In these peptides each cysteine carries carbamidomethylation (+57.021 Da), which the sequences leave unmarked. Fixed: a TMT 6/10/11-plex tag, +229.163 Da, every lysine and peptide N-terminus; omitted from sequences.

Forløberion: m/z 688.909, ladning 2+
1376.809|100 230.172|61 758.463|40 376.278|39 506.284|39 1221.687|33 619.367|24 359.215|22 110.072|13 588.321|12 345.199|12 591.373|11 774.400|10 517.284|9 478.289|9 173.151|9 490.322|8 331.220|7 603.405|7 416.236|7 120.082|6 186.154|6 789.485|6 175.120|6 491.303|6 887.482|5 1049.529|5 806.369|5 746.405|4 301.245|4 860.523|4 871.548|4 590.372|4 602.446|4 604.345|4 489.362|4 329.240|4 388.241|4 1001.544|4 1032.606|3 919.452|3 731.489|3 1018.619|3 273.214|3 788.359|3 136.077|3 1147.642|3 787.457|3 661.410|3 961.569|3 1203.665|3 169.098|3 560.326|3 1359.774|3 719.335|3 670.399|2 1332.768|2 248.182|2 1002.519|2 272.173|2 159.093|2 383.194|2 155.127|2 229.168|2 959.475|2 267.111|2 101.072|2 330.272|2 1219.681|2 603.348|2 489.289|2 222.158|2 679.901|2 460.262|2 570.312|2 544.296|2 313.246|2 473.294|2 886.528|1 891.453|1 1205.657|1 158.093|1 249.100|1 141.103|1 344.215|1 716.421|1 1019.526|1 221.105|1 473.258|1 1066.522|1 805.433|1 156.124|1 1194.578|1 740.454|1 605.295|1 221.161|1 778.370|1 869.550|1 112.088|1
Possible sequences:
#1 EFIPAVDK [fairly high]
PTMs: only the fixed ones
Calculated monoisotopic mass: 1375.8117 Da
Taxon: Cupriavidus necator
Measured neutral mass: 1375.803 Da
Residues whose order the peaks leave open: none
Fragment annotation: imm F at 120.082; tag ion at 230.172; a1 at 331.220; b1 at 359.215; y1 at 376.278; int PAVD at 383.194; y2-H2O at 473.294; a2 at 478.289; y2 at 491.303; b2 at 506.284; y3 at 590.372; a3 at 591.373; b3 at 619.367; y4 at 661.410; b4 at 716.421; y5-H2O at 740.454; y5 at 758.463; b5 at 787.457; y6 at 871.548; b6 at 886.528; y7 at 1018.619

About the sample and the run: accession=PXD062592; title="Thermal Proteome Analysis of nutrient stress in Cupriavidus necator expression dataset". The sample material stems from Cupriavidus necator H16. Conditions of this sample: strain: H16; material: cells. Cleavage enzyme: trypsin. Analysis was carried out on Q Exactive. Charge deconvolution was applied to those fragments whose charge was readable.